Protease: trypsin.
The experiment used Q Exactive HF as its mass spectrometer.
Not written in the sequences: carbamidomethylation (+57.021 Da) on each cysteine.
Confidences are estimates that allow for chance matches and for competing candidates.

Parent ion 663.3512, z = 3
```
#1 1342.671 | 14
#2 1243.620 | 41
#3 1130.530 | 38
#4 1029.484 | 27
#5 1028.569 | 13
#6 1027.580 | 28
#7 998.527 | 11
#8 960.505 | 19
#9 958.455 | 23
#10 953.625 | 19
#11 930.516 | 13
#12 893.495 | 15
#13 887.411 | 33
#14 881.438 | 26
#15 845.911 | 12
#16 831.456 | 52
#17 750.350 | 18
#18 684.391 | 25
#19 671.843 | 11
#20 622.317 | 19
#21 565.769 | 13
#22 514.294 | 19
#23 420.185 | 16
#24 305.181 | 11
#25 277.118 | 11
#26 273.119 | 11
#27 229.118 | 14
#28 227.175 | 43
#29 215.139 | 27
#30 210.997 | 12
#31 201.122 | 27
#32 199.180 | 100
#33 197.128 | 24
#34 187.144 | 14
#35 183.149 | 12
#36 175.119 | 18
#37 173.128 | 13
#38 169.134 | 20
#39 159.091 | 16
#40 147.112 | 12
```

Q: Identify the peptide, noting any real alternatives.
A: {"LIASNFVLTAAHCISNTR": "99%"}

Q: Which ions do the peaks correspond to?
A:
175.119: y1
750.350: y6
887.411: y7
958.455: y8
1029.484: y9
1130.530: y10
565.769: y10^2
1243.620: y11
622.317: y11^2
1342.671: y12
671.843: y12^2
845.911: y15^2
881.438: y16^2
227.175: b2
199.180: a2
173.128: int IS-CO
187.144: int LT-CO
197.128: int LT-H2O
201.122: int IS
215.139: int LT
273.119: int ASN
420.185: int ASNF

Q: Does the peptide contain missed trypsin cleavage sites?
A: No missed sites.

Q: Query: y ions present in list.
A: y1, y6, y7, y8, y9, y10, y11, y12, y15 and y16.

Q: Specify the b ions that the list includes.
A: b2.

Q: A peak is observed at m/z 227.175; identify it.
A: m/z 227.175 = b2; the first 2 residues (LI), charge 1+.